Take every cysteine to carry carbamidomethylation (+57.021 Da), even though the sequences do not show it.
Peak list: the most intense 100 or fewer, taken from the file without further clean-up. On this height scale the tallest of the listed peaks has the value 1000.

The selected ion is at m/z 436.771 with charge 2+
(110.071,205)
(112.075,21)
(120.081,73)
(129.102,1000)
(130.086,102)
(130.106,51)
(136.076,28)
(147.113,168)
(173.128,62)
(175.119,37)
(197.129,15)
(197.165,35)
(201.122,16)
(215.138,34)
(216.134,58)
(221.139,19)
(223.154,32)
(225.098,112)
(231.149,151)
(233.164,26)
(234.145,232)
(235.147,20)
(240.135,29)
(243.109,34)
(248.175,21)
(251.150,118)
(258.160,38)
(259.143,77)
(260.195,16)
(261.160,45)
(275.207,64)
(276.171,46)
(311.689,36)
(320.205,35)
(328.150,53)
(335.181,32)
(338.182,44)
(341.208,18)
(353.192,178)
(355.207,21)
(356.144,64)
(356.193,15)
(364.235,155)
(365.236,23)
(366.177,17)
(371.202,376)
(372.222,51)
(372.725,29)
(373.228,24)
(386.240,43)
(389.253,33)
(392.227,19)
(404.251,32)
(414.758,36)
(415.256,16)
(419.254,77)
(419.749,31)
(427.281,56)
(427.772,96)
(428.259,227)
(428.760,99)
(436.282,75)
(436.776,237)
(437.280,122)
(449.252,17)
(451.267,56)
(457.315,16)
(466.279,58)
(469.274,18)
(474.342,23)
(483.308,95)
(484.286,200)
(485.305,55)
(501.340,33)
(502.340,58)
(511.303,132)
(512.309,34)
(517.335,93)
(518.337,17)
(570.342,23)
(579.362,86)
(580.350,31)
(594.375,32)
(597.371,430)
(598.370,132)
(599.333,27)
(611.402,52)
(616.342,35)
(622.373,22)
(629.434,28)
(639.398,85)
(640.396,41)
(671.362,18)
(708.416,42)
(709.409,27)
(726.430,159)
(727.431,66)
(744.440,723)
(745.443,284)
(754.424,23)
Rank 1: KFLLHSK, probability 0.99
Modified residues: none
Molecular formula: C42H69N11O9
Theoretical neutral mass: 871.5280 Da
Matched intensity: 74%
Bond coverage: 6 of 6
Measured neutral mass: 871.527 Da
Annotation:
129.10,y(1)-H2O
744.44,y(6)
597.37,y(5)
371.20,y(3)
745.44,y(6) isotope
234.15,y(2)
428.26,prec-NH3^2+
110.07,imm H
484.29,y(4)
353.19,y(3)-H2O
147.11,y(1)
726.43,b(6)
364.24,int LLH
598.37,y(5) isotope
511.30,int FLLH
251.15,int LH
225.10,int HS
130.09,y(1)-NH3
428.76,prec-NH3^2+ isotope
579.36,y(5)-H2O
639.40,b(5)
259.14,b(2)-NH3
120.08,imm F
727.43,b(6) isotope
466.28,y(4)-H2O
216.13,y(2)-H2O
502.34,b(4)
451.27,int LLHS
611.40,a(5)
130.11,y(1)-H2O isotope
276.17,b(2)
261.16,int FL
338.18,int LHS
708.42,b(6)-H2O
640.40,b(5) isotope
258.16,b(2)-H2O
311.69,b(5)-NH3^2+
320.21,b(5)^2+
512.31,int FLLH isotope
389.25,b(3)
223.15,int LH-CO
580.35,y(5)-NH3
709.41,b(6)-NH3
233.16,int FL-CO
365.24,int LLH isotope
474.34,a(4)
622.37,b(5)-NH3
248.18,a(2)
355.21,b(6)-NH3^2+
235.15,y(2) isotope

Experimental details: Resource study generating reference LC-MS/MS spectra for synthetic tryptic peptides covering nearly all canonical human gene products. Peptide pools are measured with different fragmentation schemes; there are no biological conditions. Acquired with HCD fragmentation. These are synthetic peptides, not a digest.